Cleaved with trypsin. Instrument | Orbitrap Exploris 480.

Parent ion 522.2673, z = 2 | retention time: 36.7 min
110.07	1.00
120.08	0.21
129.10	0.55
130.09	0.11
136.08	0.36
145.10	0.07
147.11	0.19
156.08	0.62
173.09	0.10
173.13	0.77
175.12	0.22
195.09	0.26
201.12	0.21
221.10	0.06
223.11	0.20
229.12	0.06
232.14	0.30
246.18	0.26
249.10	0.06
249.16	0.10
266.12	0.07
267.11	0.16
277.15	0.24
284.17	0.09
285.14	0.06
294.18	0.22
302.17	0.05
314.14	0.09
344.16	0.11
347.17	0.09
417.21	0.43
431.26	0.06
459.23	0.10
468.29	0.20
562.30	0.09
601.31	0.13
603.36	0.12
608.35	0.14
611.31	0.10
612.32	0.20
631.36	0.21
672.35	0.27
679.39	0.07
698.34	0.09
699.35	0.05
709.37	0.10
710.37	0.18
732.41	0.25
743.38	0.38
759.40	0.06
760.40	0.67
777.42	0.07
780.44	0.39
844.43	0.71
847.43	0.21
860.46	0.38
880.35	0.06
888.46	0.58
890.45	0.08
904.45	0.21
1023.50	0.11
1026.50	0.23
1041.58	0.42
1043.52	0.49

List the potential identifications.
RTPLYEQH
Confidence in the match: 95%

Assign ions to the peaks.
110.07 -> H immonium | 136.08 -> Y immonium | 156.08 -> y(1) | 266.12 -> y(2)-H2O | 267.11 -> y(2)-NH3 | 468.29 -> b(4) | 603.36 -> a(5) | 631.36 -> b(5) | 732.41 -> a(6) | 760.40 -> b(6) | 860.46 -> a(7) | 888.46 -> b(7)